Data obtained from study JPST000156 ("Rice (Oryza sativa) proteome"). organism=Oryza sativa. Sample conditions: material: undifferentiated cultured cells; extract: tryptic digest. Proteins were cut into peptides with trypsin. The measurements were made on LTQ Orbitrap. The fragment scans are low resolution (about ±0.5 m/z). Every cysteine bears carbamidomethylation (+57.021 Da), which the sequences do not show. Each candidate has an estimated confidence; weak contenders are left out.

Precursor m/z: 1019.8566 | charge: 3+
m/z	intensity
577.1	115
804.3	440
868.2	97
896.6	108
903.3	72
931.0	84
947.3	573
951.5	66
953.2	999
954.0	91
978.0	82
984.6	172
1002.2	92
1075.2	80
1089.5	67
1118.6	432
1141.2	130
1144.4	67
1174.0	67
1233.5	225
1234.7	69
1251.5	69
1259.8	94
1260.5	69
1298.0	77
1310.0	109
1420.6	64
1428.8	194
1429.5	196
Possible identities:
- TVPAAVPAIVFLSGGQSEEEATVNLNAMNK: 90%
Modified residues: none
Mass error: -0.3 ppm
Bond coverage: 10 of 29
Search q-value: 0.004
From protein: Fructose-bisphosphate aldolase 3, cytoplasmic (FBA3, Q5N725)
Location: 254-283
Species: Oryza sativa
Fragment matches:
  577.1 y5
  804.3 y7
  868.2 y16 2+
  896.6 y17 2+
  903.3 y8
  931.0 y18-H2O 2+
  1075.2 y10
  1118.6 b23-H2O 2+
  1259.8 y24 2+
  1298.0 b26 2+
  1310.0 y25 2+
  1429.5 y28 2+